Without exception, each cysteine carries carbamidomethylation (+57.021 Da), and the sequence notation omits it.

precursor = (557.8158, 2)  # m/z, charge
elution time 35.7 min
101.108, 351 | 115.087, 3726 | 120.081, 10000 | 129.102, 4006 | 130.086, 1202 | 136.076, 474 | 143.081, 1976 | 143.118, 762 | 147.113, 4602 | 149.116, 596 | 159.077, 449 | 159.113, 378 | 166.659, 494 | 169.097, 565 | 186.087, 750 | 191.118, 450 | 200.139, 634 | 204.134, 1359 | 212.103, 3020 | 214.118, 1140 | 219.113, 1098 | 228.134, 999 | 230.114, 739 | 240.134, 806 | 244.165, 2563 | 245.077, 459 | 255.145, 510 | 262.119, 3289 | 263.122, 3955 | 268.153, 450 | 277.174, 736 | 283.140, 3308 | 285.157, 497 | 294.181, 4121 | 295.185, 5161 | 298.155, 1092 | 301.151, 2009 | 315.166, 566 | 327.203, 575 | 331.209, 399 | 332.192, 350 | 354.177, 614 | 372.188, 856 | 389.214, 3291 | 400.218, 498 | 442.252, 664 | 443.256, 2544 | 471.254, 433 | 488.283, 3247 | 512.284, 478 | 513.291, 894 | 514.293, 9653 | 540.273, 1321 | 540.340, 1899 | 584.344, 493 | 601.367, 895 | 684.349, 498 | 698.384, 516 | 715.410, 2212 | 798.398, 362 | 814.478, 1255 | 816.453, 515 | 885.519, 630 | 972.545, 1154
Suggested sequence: (carb)-VSAVNIVGQGK (secure)
PTMs: carbamylation on the N-terminus
Elemental formula: C47H83N15O16
Calculated mass: 1113.6142 Da
Precursor mass error: +2.5 ppm
Share of listed intensity explained: 41%
Protein match: Titin (TTN, Q8WZ42)
Taxon: Homo sapiens
Observed mass: 1113.617 Da
Peak annotations: 147.113 is y1, 129.102 is y1-H2O, 115.087 is a1, 283.140 is b3-H2O, 389.214 is y4, 488.283 is y5, 212.103 is b2-H2O, 715.410 is y7, 301.151 is b3, 143.081 is b1, 204.134 is y2, 814.478 is y8, 130.086 is y1-NH3, 972.545 is y10, 601.367 is y6, 372.188 is y4-NH3, 230.114 is b2, 885.519 is y9, 327.203 is VNI internal, 315.166 is y3-NH3, 698.384 is y7-NH3, 400.218 is b4, 285.157 is AVN internal, 584.344 is y6-NH3, 471.254 is y5-NH3, 101.108 is imm(K), 332.192 is y3

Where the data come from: Material from Homo sapiens was analysed. The sample: clinical group: histologically normal; time: adult; material: esophagus; extract: basic reversed-phase peptide fractionation; method: basic reversed-phase fractionation, LTQ Orbitrap Velos; fraction: 11. Proteolytic enzyme: trypsin. Peptides were fragmented with HCD.